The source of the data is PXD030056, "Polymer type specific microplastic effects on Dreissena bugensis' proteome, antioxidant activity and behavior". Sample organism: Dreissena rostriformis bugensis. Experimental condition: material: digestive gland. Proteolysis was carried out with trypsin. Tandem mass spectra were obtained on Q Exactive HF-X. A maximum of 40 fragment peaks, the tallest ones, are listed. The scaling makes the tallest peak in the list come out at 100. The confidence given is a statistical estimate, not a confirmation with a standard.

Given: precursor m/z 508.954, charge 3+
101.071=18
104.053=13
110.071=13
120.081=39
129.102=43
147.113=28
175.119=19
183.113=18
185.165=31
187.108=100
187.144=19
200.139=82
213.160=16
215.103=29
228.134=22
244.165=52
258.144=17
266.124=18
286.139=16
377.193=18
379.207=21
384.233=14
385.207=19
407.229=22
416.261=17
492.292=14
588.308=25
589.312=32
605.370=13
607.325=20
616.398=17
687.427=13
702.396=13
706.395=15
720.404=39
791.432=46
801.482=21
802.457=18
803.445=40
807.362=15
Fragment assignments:
101.071  imm. Q
110.071  imm. H
120.081  imm. F
129.102  y(1)-H2O
147.113  y(1)
258.144  y(2)-NH3
379.207  b(4)
492.292  b(5)
605.370  b(6)
706.395  y(13)++
Rank 1: IAGHLIGAQEFIQK, 80%; else anything else, 20%